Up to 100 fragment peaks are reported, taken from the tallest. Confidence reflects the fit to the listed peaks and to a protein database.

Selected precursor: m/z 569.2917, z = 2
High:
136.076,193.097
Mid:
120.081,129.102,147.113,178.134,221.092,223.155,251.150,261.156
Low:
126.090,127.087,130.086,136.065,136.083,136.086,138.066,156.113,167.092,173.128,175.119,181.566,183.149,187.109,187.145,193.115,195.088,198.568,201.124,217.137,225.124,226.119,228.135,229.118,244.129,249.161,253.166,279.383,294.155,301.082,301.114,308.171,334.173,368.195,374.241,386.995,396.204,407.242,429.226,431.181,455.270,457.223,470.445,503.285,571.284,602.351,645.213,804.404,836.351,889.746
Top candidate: GYLSDVELNK
Conf.: 0.99
Close rivals: none in contention
Calculated mass: 1136.5714 Da; Matched intensity: 60%; Cleavages seen: 7 of 9; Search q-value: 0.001; Neutral mass: 1136.569 Da
Peak assignments: 129.102 (y1-H2O); 130.086 (y1-NH3); 136.076 (imm(Y)); 147.113 (y1); 173.128 (int LS-CO); 193.097 (a2); 201.124 (int LS); 221.092 (b2); 228.135 (int LN); 229.118 (int VE); 244.129 (y2-NH3); 261.156 (y2); 334.173 (b3); 374.241 (y3); 503.285 (y4); 602.351 (y5); 804.404 (y7)

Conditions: Organisms in this study: Aeromonas bestiarum and Aeromonas rivuli. Sample conditions: strain: DSM 13956; material: culture supernatant (secretome); medium: M9 minimal medium with amorphous chitin 0.5 g/L. The sample was digested using trypsin. Spectra from Q Exactive HF, fragmentation method HCD.